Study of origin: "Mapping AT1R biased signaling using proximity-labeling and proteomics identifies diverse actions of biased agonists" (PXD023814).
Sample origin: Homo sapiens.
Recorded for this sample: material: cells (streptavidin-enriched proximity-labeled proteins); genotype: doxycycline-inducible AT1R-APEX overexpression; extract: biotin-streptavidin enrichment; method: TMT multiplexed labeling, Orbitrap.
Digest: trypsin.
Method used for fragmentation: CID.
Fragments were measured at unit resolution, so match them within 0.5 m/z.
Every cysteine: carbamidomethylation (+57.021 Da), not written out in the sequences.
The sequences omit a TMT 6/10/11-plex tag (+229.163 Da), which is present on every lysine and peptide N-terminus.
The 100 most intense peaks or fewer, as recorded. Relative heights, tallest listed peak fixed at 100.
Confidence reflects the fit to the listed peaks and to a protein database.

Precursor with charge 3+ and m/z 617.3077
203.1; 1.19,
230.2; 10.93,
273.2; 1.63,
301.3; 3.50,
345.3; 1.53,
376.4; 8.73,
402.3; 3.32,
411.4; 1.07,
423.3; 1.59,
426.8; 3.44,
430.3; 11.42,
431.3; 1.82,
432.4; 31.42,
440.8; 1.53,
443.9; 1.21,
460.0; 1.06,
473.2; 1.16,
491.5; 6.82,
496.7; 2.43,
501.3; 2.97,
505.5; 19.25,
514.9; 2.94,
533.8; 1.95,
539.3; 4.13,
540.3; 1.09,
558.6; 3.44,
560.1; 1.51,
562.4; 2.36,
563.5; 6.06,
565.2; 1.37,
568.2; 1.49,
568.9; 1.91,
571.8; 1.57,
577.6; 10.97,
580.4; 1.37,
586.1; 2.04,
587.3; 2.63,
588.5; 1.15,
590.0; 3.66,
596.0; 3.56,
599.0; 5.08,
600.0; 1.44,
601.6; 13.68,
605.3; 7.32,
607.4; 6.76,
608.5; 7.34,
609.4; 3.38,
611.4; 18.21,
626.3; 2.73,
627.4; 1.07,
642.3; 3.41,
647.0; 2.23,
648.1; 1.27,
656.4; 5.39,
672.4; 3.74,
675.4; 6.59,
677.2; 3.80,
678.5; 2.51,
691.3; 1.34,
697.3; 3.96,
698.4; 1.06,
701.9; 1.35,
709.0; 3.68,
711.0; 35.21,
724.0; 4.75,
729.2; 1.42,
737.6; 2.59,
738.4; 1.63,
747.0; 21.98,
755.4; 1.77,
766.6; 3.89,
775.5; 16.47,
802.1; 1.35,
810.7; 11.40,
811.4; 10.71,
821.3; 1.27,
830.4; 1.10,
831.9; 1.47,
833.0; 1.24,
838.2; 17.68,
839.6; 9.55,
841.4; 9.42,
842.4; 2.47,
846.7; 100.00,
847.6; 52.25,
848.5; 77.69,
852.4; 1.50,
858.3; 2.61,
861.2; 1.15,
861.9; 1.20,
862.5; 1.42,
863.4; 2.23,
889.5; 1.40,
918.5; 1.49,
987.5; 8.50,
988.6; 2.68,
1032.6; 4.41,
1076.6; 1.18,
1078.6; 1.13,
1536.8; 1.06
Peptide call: unassigned